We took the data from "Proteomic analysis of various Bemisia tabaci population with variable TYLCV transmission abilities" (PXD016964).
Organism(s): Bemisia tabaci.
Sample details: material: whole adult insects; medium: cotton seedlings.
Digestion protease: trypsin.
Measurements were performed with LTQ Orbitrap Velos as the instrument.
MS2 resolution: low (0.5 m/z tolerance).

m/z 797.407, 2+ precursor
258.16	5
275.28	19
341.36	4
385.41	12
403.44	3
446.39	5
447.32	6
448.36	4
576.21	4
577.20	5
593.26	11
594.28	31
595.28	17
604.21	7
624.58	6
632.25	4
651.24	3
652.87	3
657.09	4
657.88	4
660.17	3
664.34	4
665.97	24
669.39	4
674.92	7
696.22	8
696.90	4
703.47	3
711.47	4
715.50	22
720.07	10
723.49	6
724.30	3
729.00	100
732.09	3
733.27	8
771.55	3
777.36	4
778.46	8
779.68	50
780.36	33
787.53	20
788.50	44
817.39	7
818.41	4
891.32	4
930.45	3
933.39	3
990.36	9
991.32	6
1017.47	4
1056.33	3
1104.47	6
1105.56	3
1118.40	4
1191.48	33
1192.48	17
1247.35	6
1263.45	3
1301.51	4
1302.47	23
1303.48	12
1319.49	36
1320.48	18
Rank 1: HHQSSSINVQETVK (confidence 99%)
PTMs: none
Chemical formula: C66H108N22O24
Matched intensity: 49%
Bond coverage: 11 of 13
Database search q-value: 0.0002
From protein: Uncharacterized protein (BEMITA_LOCUS9348, A0A9P0F656)
Protein's organism: Bemisia tabaci
Observed mass: 1592.799 Da
Marked peaks:
m/z 729.00: y13++
m/z 788.50: prec-H2O++
m/z 1319.49: y12
m/z 1191.48: y11
m/z 1302.47: y12-NH3
m/z 1320.48: y12 13C
m/z 1192.48: y11 13C
m/z 1303.48: y12-NH3 13C
m/z 990.36: b9
m/z 604.21: y5
m/z 817.39: y7
m/z 991.32: b9 13C
m/z 1247.35: b11
m/z 1104.47: y10
m/z 577.20: b5
m/z 1017.47: y9
m/z 818.41: y7 13C
m/z 1301.51: y12-H2O
m/z 891.32: b8
m/z 1118.40: b10
m/z 777.36: b7
m/z 930.45: y8
m/z 1105.56: y10 13C